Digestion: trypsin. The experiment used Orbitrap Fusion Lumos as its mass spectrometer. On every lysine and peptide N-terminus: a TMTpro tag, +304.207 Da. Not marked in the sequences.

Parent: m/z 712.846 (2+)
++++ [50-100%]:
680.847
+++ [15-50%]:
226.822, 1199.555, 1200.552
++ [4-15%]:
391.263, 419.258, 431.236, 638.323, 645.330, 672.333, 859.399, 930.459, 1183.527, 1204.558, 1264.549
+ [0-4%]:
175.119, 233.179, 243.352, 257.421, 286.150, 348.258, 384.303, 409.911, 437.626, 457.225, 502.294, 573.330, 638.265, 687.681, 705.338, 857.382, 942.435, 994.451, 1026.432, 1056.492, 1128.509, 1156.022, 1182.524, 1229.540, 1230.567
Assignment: NM[Oxidation]AQNDQQR
ID confidence: 90%
Modified residues: oxidation on M2; Formula: C49[13C]7H94N18[15N]2O21S; Theoretical neutral mass: 1423.6799 Da; Share of listed intensity explained: 49%; Bonds covered: 4 of 8; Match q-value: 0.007; Precursor neutral mass: 1423.677 Da; Order not shown by the fragments: A3-D6
What each peak is:
- 175.12: y(1)
- 286.15: y(2)-NH3
- 391.26: a(1)
- 419.26: b(1)
- 431.24: y(3)
- 502.29: b(2)-CH4SO
- 573.33: b(3)-CH4SO
- 680.85: parent-CH4SO++
- 859.40: y(7)
- 930.46: b(6)-CH4SO
- 942.44: y(8)-CH4SO
- 994.45: b(6)